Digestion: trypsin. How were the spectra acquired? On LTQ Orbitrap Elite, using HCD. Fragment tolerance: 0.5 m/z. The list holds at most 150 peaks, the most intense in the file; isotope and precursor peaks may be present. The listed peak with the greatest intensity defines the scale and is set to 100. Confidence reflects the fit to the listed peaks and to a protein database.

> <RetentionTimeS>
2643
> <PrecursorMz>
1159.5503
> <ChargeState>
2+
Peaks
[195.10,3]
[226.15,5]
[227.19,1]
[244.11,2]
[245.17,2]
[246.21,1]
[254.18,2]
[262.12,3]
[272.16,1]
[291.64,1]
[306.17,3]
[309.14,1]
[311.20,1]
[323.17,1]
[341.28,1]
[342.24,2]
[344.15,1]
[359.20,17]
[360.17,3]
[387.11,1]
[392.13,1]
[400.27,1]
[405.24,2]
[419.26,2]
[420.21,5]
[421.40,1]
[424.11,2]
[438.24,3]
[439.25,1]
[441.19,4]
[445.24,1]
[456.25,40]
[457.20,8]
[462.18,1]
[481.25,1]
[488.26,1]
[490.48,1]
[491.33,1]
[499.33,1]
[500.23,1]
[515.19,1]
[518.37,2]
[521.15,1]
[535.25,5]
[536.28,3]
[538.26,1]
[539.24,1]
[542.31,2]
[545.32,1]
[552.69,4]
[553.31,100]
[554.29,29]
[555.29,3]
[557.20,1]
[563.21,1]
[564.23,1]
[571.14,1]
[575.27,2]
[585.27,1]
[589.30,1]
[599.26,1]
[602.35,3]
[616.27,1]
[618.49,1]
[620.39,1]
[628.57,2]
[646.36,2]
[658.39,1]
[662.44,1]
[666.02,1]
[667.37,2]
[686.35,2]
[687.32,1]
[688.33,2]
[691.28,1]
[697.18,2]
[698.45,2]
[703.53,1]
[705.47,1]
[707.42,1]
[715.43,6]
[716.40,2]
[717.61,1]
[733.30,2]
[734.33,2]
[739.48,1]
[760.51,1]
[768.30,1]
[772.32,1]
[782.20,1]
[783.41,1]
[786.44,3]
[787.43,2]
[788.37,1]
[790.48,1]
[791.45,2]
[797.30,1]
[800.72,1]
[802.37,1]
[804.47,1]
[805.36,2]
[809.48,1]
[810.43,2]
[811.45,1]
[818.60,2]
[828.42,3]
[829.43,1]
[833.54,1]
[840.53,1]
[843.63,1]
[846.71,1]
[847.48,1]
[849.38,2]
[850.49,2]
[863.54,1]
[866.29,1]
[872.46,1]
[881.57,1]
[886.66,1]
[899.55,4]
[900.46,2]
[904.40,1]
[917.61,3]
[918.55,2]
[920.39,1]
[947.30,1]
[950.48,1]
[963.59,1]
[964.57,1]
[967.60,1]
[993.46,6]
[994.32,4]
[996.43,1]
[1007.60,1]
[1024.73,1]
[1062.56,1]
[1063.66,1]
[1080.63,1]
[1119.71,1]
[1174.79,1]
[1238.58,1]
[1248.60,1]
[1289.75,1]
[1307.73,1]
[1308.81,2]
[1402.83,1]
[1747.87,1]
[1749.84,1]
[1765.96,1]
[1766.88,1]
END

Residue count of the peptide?
It contains 24 residues.

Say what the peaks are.
y2 = 262.12, y3 = 359.20, y3 iso1 = 360.17, y4-H2O = 438.24, y4 = 456.25, y4 iso1 = 457.20, b5 = 518.37, y5-H2O = 535.25, y5 = 553.31, y5 iso1 = 554.29, b8-H2O = 715.43, b8-H2O iso1 = 716.40, b9-H2O = 828.42, b9-H2O iso1 = 829.43, b10-H2O = 899.55, b10-H2O iso1 = 900.46, b10 = 917.61, b10 iso1 = 918.55, y10 = 993.46, y10 iso1 = 994.32

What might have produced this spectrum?
1. ISAFVGGTLAYGSTPDGGNPPPQD (99%)

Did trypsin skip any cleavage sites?
No missed cleavages.

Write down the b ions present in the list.
b5 and b10.

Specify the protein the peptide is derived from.
Cellulosome anchoring protein cohesin region (Ccel_0728, B8I7V0, Ruminiclostridium cellulolyticum), residues 173 to 196.

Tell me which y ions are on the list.
y2, y3, y4, y5 and y10.